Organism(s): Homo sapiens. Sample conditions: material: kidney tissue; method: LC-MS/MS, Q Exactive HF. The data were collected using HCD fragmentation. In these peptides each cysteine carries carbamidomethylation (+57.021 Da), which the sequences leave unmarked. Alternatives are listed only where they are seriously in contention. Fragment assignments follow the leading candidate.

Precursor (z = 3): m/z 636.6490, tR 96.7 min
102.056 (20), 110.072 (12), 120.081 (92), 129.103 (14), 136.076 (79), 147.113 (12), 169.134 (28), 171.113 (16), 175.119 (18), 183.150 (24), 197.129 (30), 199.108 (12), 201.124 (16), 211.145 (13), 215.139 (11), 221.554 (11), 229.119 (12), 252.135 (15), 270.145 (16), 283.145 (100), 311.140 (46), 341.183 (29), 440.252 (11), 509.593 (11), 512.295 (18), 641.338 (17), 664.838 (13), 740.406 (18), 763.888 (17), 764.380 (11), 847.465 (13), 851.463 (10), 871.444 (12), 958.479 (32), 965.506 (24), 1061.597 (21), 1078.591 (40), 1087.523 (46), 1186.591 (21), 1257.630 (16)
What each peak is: 175.119 (y1) | 512.295 (y4) | 641.338 (y5) | 740.406 (y6) | 871.444 (y7) | 958.479 (y8) | 1087.523 (y9) | 1186.591 (y10) | 1257.630 (y11) | 664.838 (y12^2+) | 763.888 (y14^2+) | 509.593 (y14^3+) | 311.140 (b2) | 283.145 (a2) | 171.113 (int(AV)) | 199.108 (int(PT)) | 201.124 (int(LS)) | 229.119 (int(VE)) | 252.135 (int(APT-H2O)) | 270.145 (int(APT)) | 341.183 (int(APTA)) | 440.252 (int(PTAAV)) | 102.056 (immonium E) | 110.072 (immonium H) | 120.081 (immonium F) | 136.076 (immonium Y)
Best match: FYAPTAAVESMVEHLSR, almost certain
Mods: none
Chemical formula: C85H130N22O26S
Theoretical neutral mass: 1906.9247 Da
Mass error: +0.2 ppm
Intensity explained: 73%
From protein: Small ribosomal subunit protein bS6m (MRPS6, P82932)
Order not fixed by the main ion series: F1-Y2, P4-T5, H14-S16